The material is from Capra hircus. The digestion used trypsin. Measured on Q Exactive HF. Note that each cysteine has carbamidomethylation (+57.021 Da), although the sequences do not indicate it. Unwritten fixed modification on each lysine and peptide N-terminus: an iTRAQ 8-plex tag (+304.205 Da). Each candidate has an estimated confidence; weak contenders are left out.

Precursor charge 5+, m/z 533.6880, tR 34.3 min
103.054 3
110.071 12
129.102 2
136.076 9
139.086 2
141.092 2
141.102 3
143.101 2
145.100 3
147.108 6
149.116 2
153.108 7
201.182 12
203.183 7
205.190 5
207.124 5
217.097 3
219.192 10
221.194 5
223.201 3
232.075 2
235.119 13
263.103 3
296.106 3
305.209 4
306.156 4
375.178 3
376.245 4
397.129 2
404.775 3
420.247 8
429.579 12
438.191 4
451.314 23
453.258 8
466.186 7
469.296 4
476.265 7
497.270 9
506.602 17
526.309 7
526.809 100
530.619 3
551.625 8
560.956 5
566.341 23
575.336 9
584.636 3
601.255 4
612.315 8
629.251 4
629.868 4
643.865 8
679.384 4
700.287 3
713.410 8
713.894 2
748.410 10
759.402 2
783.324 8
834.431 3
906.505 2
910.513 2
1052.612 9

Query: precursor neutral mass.
Subtract 1.00728 from the m/z and multiply the result by 5: 2663.404 Da.

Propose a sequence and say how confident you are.
AKEDPHACYATVFDK (prob. 0.99)

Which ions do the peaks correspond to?
451.31  y1
566.34  y2
713.41  y3
376.25  b1
404.78  b2^2
469.30  b3^2
1052.61  b4
526.81  b4^2
575.34  b5^2
643.87  b6^2
429.58  b6^3
679.38  b7^2
453.26  b7^3
759.40  b8^2
506.60  b8^3
560.96  b9^3
584.64  b10^3
207.12  internal PH-CO
232.08  internal AC
235.12  internal PH
263.10  internal FD
306.16  internal PHA
466.19  internal PHAC
700.29  internal PHACYA
110.07  Imm-H
136.08  Imm-Y
305.21  whole tag

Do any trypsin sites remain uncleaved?
1 found, after K2.

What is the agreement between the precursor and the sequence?
The m/z should be 533.6902 in theory, so the error is -4.1 ppm.